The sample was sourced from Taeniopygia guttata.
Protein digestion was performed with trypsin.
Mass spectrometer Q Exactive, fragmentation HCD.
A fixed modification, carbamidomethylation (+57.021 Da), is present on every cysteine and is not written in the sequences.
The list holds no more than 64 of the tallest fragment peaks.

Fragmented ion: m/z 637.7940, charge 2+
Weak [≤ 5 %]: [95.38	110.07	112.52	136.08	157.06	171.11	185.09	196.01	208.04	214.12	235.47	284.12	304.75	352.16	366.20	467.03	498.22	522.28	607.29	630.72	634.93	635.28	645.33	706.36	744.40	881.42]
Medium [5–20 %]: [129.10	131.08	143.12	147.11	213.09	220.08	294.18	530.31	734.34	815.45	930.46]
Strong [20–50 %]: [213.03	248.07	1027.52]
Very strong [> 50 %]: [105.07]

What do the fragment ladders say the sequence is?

The 2+ precursor at m/z 637.7940 corresponds to a neutral mass of 1273.573 Da.

Start at 19.018 (water plus a proton) and follow the y series from the C-terminus:
y1 147.11: +128.09 = K
y2 294.18: +147.07 = F
y4 530.31: +236.13 = tentatively H + V, order unknown
y5 645.33: +115.02 = D
y6 744.40: +99.07 = V
y7 815.45: +71.05 = A
y8 930.46: +115.01 = D
y9 1027.52: +97.06 = P
From the last y ion to the intact peptide (MH+): 247.06 = tentatively C(+57.02) + S, order unknown

What the steps support is <247.06>PDAVD<236.13>FK; they leave the rest open.

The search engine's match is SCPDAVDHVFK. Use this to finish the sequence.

247.06 = SC[Carbamidomethyl] (calculated 247.063)
236.13 = HV (calculated 236.127)
Calculated mass 1273.576 Da; observed 1273.573 Da.

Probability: 99%
Ion assignments: 110.07 = Imm-H, 129.10 = y1-H2O, 147.11 = y1, 220.08 = a2, 248.07 = b2, 284.12 = internal PDA, 294.18 = y2, 352.16 = internal VDH, 498.22 = internal PDAVD, 530.31 = y4, 635.28 = internal PDAVDH, 645.33 = y5, 744.40 = y6, 815.45 = y7, 930.46 = y8, 1027.52 = y9